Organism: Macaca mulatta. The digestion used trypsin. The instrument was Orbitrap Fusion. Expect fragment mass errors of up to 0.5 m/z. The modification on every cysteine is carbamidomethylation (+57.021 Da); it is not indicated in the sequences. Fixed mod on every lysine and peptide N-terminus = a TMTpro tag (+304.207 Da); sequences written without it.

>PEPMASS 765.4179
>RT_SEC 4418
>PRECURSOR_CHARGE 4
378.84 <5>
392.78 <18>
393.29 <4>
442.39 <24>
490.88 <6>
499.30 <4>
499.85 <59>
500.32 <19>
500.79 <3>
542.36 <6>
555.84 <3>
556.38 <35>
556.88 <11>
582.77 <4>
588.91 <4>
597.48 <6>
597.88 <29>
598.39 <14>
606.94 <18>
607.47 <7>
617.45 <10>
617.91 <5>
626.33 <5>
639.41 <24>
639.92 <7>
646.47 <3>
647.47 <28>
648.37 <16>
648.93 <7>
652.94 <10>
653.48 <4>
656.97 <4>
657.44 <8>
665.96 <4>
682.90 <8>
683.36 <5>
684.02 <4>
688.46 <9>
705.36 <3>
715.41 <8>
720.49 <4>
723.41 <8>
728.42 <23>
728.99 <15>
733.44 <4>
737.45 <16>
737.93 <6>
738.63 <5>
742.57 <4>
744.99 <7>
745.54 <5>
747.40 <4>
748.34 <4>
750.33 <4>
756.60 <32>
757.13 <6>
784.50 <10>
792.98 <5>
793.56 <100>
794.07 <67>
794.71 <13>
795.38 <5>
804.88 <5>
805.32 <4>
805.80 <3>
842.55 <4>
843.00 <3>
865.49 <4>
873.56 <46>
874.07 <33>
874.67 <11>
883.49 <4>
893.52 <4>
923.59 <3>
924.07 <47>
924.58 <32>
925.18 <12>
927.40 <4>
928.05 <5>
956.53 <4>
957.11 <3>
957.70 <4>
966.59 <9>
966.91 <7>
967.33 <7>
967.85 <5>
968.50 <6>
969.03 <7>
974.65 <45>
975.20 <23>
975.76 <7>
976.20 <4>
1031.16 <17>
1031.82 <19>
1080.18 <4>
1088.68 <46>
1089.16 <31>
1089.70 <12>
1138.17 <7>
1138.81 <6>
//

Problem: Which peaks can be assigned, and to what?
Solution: 392.78 b5++, 442.39 b6++, 499.85 b7++, 556.38 b8++, 606.94 b9++, 617.45 y8++, 647.47 b4+, 652.94 y9++, 688.46 y10++, 720.49 y3+, 728.42 b11-H2O++, 737.45 b11++, 784.50 b5+, 793.56 y12++, 873.56 y13++, 883.49 b6+, 924.07 y14++, 974.65 y15++, 1031.16 y16++, 1088.68 y17++

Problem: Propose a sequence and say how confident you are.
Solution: {"VAGDHVDLTTCPLAAGAQQEKLR": "99%"}